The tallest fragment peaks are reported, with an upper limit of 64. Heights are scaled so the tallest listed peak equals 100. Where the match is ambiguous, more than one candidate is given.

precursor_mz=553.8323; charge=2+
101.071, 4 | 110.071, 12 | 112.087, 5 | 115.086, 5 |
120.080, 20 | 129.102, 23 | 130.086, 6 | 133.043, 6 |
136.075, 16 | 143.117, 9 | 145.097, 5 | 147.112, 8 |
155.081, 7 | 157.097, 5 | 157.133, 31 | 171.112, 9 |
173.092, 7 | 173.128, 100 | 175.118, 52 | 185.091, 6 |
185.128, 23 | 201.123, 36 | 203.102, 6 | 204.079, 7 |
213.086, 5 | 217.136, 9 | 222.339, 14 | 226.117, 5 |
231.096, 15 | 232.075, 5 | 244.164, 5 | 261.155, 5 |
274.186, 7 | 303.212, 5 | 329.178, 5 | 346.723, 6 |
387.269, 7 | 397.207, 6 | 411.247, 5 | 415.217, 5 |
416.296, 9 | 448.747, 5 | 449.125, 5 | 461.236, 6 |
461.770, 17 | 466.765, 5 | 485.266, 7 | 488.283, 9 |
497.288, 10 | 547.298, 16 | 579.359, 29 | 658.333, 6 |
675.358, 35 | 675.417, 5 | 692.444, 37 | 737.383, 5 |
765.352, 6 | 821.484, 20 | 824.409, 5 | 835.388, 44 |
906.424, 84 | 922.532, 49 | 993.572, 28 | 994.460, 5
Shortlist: {"IATEIYLKR": 0.98}
PTMs: none; Molecular formula: C51H87N13O14; Calculated monoisotopic mass: 1105.6495 Da; Share of listed intensity explained: 38%; Cleavages seen: 8 of 8; Measured neutral mass: 1105.650 Da
Interpreted peaks: y1 at 175.118, y7 at 922.532, y5 at 692.444, a2 at 157.133, y4 at 579.359, y8 at 993.572, b2 at 185.128, y6 at 821.484, y7 2+ at 461.770, imm(Y) at 136.075, y8 2+ at 497.288, y8-H2O 2+ at 488.283, y3 at 416.296, b4-H2O at 397.207, y5 2+ at 346.723, y6 2+ at 411.247, y5-NH3 at 675.417, b4 at 415.217, y2 at 303.212, imm(R-NH3) at 112.087

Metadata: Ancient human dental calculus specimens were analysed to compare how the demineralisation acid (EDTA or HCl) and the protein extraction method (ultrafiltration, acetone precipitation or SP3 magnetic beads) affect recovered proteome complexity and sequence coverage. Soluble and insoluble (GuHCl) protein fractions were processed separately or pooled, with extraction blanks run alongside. Conditions of this sample: organism: Homo sapiens; material: ancient dental calculus; protein fraction: insoluble (GuHCl). The protease here was trypsin.